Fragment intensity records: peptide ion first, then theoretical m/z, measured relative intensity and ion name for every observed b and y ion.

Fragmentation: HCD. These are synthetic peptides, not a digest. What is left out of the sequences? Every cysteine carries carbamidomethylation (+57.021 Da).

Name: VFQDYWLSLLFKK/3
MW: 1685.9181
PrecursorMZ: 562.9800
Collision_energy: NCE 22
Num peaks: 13
247.144 19 b2
368.242 1 y6++
375.203 2 b3
422.276 2 y3
424.784 1 y7++
535.360 2 y4
599.355 3 y9++
656.869 13 y10++
720.898 100 y11++
735.476 5 y6
794.432 51 y12++
839.372 2 b6
848.560 2 y7

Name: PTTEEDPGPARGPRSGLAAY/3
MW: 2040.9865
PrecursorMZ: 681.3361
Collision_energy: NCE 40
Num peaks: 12
182.081 6 y1
199.108 5 b2
253.118 3 y2
524.288 1 y10++
559.807 2 y11++
608.333 1 y12++
636.844 1 y13++
685.370 100 y14++
834.447 1 y8
891.468 4 y9
922.450 2 y18++
972.974 2 y19++

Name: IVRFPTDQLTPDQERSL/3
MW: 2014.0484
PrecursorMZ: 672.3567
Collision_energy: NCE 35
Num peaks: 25
132.102 2 y1
213.160 4 b2
219.134 1 y2
307.195 2 b5++
357.719 2 b6++
369.261 10 b3
375.235 9 y3
415.232 7 b7++
422.712 32 y7++
473.235 6 y8++
479.261 11 b8++
504.278 7 y4
516.329 8 b4
535.803 4 b9++
586.327 5 b10++
632.336 36 y5
714.430 7 b6
747.363 24 y6
829.457 46 b7
844.416 100 y7
945.464 18 y8
957.515 37 b8
1058.548 5 y9
1070.599 6 b9
1171.647 3 b10

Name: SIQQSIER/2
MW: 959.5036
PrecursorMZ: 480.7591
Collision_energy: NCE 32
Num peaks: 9
175.119 18 y1
201.123 17 b2
304.162 19 y2
329.182 3 b3
380.701 4 y6++
417.246 10 y3
504.278 41 y4
632.336 51 y5
760.395 100 y6

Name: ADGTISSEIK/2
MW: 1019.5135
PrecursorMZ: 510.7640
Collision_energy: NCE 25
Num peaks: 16
147.113 14 y1
187.071 63 b2
244.093 14 b3
260.197 19 y2
338.697 5 y6++
345.140 26 b4
389.239 3 y3
417.732 5 y8++
458.225 6 b5
475.245 3 y9++
476.271 18 y4
563.304 100 y5
676.388 84 y6
777.435 12 y7
834.457 65 y8
949.484 11 y9

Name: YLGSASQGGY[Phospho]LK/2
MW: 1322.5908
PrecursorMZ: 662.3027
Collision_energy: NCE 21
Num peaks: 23
147.113 7 y1
260.197 4 y2
277.155 43 b2
334.176 9 b3
421.208 6 b4
452.202 1 y8++
492.245 10 b5
503.227 1 y3
524.229 26 y10++
560.248 1 y4
579.277 3 b6
580.771 15 y11++
617.269 19 y5
707.336 6 b7
745.328 3 y6
764.357 1 b8
832.360 30 y7
903.397 17 y8
990.429 10 y9
1047.451 100 y10
1064.408 1 b10
1160.535 4 y11
1177.493 5 b11

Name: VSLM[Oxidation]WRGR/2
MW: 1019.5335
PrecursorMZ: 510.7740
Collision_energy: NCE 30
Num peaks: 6
175.119 100 y1
187.108 67 b2
232.140 33 y2
417.724 33 y6++
461.240 67 y7++
574.321 33 y4

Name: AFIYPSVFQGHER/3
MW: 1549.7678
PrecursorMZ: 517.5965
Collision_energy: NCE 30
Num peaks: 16
175.119 3 y1
219.113 27 b2
304.162 2 y2
332.197 9 b3
387.188 3 y6++
436.722 5 y7++
441.220 2 y3
480.238 8 y8++
498.242 11 y4
528.765 100 y9++
610.296 31 y10++
626.300 10 y5
773.369 23 y6
872.437 8 y7
959.469 15 y8
1056.522 15 y9

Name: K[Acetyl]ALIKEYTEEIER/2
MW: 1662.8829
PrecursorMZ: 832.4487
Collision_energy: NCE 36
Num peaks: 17
175.119 20 y1
242.150 83 b2
304.162 3 y2
355.234 100 b3
417.246 9 y3
468.318 2 b4
546.288 9 y4
598.793 7 y9++
675.331 7 y5
725.456 3 b6
776.378 14 y6
939.442 40 y7
1068.484 60 y8
1196.579 86 y9
1309.663 36 y10
1422.747 17 y11
1493.785 5 y12

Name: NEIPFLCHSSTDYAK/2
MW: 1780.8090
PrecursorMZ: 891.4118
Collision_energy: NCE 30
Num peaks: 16
147.113 9 y1
218.150 3 y2
244.093 87 b2
357.177 37 b3
381.213 9 y3
591.266 4 y10++
684.320 3 y6
713.327 100 y12++
769.869 21 y13++
771.352 7 y7
908.411 12 y8
1068.442 18 y9
1181.526 11 y10
1328.594 7 y11
1401.610 4 b12
1425.647 76 y12

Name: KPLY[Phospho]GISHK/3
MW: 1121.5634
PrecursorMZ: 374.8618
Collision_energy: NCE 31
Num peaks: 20
142.589 1 y2++
147.113 33 y1
186.106 14 y3++
226.155 29 b2
242.648 3 y4++
271.158 5 y5++
284.172 40 y2
291.638 2 b4++
339.239 50 b3
371.204 100 y3
392.673 20 y6++
449.215 16 y7++
484.288 12 y4
488.736 35 b8++
497.742 78 y8++
541.309 45 y5
582.269 10 b4
639.290 42 b5
784.339 54 y6
897.423 34 y7

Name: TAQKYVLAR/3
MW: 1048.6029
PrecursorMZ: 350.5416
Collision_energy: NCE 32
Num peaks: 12
173.092 15 b2
175.119 61 y1
246.156 43 y2
301.151 4 b3
359.240 87 y3
375.237 3 y6++
429.246 3 b4
458.309 62 y4
592.309 12 b5
621.372 100 y5
691.377 2 b6
749.467 33 y6